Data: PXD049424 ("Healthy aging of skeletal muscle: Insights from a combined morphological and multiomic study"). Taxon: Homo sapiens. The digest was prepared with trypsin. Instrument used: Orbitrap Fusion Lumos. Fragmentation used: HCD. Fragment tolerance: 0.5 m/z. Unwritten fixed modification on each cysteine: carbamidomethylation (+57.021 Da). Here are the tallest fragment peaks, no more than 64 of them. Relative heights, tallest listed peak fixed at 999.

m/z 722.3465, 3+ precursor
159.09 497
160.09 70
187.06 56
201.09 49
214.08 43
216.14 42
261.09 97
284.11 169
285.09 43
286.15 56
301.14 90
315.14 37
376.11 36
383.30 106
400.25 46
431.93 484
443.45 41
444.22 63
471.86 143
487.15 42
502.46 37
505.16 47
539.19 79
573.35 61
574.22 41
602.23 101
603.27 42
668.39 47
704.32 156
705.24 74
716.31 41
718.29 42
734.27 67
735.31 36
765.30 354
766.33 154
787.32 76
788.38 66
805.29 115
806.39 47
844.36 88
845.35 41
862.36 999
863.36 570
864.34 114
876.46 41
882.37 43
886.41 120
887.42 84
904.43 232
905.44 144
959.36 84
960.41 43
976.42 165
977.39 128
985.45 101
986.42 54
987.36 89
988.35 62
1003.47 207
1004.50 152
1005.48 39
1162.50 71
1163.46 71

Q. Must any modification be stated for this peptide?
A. Nope.

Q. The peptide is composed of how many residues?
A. Peptide length = 19 residues.

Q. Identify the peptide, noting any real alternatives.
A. {"VSKEEMTVVWNPPEYDGGK": 0.99}

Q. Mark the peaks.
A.
159.09  imm. W
261.09  y3
315.14  b3
376.11  y4
383.30  y7(2+)
431.93  y8(2+)
444.22  b4
502.46  b9(2+)
539.19  y5
573.35  b5
668.39  y6
704.32  b6
705.24  b6 iso1
765.30  y7
766.33  y7 iso1
787.32  b7-H2O
805.29  b7
806.39  b7 iso1
844.36  y8-H2O
862.36  y8
863.36  y8 iso1
876.46  a8
886.41  b8-H2O or b15-H2O(2+)
904.43  b8
905.44  b8 iso1
959.36  y9-NH3
960.41  y9-NH3 iso1
976.42  y9
977.39  y9 iso1
985.45  b9-H2O
1003.47  b9
1004.50  b9 iso1
1162.50  y10